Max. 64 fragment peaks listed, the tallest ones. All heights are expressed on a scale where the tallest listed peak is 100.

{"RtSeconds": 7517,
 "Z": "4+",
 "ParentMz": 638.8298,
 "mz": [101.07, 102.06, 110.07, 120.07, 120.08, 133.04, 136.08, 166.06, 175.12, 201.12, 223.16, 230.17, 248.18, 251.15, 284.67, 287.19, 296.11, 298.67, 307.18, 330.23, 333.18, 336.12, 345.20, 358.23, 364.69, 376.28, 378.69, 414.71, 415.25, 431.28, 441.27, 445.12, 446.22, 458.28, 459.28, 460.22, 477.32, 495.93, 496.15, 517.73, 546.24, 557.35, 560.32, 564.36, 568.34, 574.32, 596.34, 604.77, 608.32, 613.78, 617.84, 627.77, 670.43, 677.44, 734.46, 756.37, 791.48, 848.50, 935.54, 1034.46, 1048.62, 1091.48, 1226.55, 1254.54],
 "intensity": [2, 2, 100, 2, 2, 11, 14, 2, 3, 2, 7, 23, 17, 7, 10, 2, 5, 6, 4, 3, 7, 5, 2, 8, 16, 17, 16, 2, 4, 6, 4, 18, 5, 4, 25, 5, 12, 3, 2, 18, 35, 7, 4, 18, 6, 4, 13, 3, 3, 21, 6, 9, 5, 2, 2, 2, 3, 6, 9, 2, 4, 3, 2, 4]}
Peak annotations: 110.07 -> imm. H, 546.24 -> b8(2+), 459.28 -> b3, 230.17 -> cleaved tag, 564.36 -> y3, 517.73 -> b7(2+), 376.28 -> y1, 378.69 -> b5(2+), 136.08 -> imm. Y, 596.34 -> b4, 477.32 -> y2, 133.04 -> imm. C(cam), 627.77 -> b9(2+), 935.54 -> y8, 358.23 -> b2, 251.15 -> IH internal, 223.16 -> IH-CO internal, 848.50 -> y7, 298.67 -> b4(2+), 431.28 -> a3, 568.34 -> a4, 336.12 -> YDG internal, 460.22 -> b6(2+), 441.27 -> b3-H2O, 1254.54 -> b9, 1048.62 -> y9, 791.48 -> y6, 1091.48 -> b8, 330.23 -> a2, 496.15 -> C(cam)YDG internal, 287.19 -> b1, 756.37 -> b5, 1226.55 -> a9, 201.12 -> LS internal, 677.44 -> y4, 734.46 -> y5, 1034.46 -> b7
Sequence: (tmt)-GATHC(cam)YDGYIHLSGGGLSTK(tmt) [99%]
Mods: a TMT 6/10/11-plex tag on the N-terminus, carbamidomethylation on C5 and a TMT 6/10/11-plex tag on K20; Molecular formula: C106[13C]8H176N28[15N]2O34S; Explained intensity: 71%; Bonds covered: 18 of 19; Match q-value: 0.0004; Measured neutral mass: 2551.290 Da

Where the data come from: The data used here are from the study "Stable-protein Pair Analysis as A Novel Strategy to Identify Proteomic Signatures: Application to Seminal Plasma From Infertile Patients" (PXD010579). The sample under study is from Homo sapiens. Recorded for this sample: material: seminal plasma. The protease here was trypsin. Acquisition: HCD on LTQ Orbitrap Velos.